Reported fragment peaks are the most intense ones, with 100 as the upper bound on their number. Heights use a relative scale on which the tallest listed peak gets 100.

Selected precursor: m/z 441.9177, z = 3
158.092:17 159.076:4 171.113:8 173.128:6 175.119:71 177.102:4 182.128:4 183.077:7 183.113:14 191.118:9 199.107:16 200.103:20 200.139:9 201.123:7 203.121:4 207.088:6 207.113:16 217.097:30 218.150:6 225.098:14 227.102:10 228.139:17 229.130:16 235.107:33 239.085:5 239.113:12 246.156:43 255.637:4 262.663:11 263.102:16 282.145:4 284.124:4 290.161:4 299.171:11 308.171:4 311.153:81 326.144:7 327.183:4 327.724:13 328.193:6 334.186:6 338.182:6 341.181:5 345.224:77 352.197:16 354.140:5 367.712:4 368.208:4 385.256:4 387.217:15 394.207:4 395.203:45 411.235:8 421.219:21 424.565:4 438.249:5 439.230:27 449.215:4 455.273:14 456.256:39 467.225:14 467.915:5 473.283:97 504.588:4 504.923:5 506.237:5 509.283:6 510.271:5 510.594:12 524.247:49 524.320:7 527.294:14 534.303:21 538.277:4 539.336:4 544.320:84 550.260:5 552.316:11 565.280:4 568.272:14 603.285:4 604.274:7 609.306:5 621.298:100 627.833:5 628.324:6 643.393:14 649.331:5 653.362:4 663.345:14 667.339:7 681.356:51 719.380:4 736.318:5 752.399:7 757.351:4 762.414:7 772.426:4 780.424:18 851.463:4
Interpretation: LTHSIEVAQVAR
Probability: 0.99
Close rivals: nothing close
Modified residues: none
Molecular formula: C57H98N18O18
Calculated monoisotopic mass: 1322.7306 Da
Error: +0.5 ppm
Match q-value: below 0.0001
Source protein: Deoxyguanosinetriphosphate triphosphohydrolase-like protein (SPO2505, Q5LQI5)
Species: Ruegeria pomeroyi
Interpreted peaks: {"175.119": "y1", "246.156": "y2", "345.224": "y3", "473.283": "y4", "544.320": "y5", "643.393": "y6", "772.426": "y7", "352.197": "b3", "439.230": "b4", "552.316": "b5", "681.356": "b6", "341.181": "b6++", "780.424": "b7", "851.463": "b8", "158.092": "y1-NH3", "229.130": "y2-NH3", "455.273": "y4-H2O", "456.256": "y4-NH3", "527.294": "y5-NH3", "334.186": "b3-H2O", "421.219": "b4-H2O", "534.303": "b5-H2O", "663.345": "b6-H2O", "762.414": "b7-H2O", "411.235": "a4", "524.320": "a5", "653.362": "a6", "171.113": "internal-VA", "173.128": "internal-SI-CO", "183.113": "internal-SI-H2O", "200.103": "internal-AQ", "201.123": "internal-SI", "207.088": "internal-HS-H2O", "225.098": "internal-HS", "239.113": "internal-TH", "299.171": "internal-VAQ", "326.144": "internal-THS", "338.182": "internal-HSI", "467.225": "internal-HSIE"}

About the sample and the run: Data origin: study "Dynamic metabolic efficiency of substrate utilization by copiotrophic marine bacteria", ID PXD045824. Species in the dataset: Alteromonas macleodii and Ruegeria pomeroyi DSS-3. The sample: strain: DSS-3; material: cells; medium: acetate. Proteins were subjected to digestion with trypsin. Acquisition instrument: Orbitrap Fusion.